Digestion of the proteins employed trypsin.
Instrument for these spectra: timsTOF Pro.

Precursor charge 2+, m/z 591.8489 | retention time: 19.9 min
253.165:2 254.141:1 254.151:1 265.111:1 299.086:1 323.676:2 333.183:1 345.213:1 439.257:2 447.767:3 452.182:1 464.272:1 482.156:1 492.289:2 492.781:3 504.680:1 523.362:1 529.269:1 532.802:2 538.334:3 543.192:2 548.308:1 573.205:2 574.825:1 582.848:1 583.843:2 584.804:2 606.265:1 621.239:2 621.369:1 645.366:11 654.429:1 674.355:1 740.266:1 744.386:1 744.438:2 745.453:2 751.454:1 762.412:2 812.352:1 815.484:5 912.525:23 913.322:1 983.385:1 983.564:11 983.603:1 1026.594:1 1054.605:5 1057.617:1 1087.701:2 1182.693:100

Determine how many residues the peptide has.
12 amino acid residues.

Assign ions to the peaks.
253.165 is b3-18, 254.151 is b3-17, 333.183 is y3, 447.767 is y9-18^2+, 492.289 is y10^2+, 529.269 is y5-17, 538.334 is b6, 582.848 is precursor-18^2+, 645.366 is y6, 744.438 is y7, 751.454 is b8, 815.484 is y8, 912.525 is y9, 983.564 is y10, 1054.605 is y11, 1182.693 is precursor

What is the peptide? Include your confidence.
KAAPAVVNVASR (confidence 99%)

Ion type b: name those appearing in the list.
b6 and b8.

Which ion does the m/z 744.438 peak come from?
m/z 744.438 = y7; the last 7 residues (VVNVASR), charge 1+.